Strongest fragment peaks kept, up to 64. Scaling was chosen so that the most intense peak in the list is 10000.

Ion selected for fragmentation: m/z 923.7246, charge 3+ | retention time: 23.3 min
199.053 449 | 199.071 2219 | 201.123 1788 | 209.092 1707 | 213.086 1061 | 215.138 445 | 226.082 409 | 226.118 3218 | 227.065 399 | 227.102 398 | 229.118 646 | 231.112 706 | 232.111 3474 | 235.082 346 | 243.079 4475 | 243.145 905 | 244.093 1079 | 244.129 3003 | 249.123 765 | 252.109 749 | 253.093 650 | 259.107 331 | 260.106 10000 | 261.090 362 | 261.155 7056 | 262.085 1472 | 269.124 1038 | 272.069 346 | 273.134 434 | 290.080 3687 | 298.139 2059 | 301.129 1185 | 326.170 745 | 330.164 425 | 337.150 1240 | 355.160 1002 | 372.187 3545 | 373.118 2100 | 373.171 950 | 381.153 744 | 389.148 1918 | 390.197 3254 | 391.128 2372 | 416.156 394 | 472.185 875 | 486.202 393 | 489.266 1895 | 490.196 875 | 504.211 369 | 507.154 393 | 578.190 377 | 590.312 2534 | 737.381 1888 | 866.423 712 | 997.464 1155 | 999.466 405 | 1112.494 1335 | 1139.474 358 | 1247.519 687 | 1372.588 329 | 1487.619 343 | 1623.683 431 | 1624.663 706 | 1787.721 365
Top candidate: VC(+57.02)ETLENHYHDMQDMEFTVENK, 99%
Formula: C116H173N31O42S3; Calculated monoisotopic mass: 2768.1517 Da; Precursor mass error: +0.1 ppm; Explained intensity: 78%; Residues whose order the peaks leave open: V1-C2, L5-Y9, H10-Q13, N21-K22
Labelled peaks: b2 (260.106), y2 (261.155), int. ME-H2O (243.079), int. C(+57.02)E (290.080), y3-H2O (372.187), a2 (232.111), y3 (390.197), y2-NH3 (244.129), y5 (590.312), int. C(+57.02)ET (391.128), int. C(+57.02)ET-H2O (373.118), b3 (389.148), y4 (489.266), y6 (737.381), int. TV (201.123), int. C(+57.02)E-CO (262.085), y9 (1112.494), int. HY (301.129), y8 (997.464), int. EN (244.093), y3-NH3 (373.171), y2-H2O (243.145), b4-H2O (472.185), b4 (490.196), int. FT (249.123), int. NH (252.109), int. ENH (381.153), y7 (866.423), int. FT-H2O (231.112), int. HD (253.093), int. VE (229.118), int. TL (215.138), int. HY-CO (273.134), y13 (1623.683), int. TVE (330.164), int. EN-H2O (226.082), int. YHD (416.156), int. C(+57.02)ETL (504.211), int. ME (261.090), int. C(+57.02)E-H2O (272.069)

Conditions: Proteolysis: trypsin. Data were collected with HCD fragmentation on Q Exactive.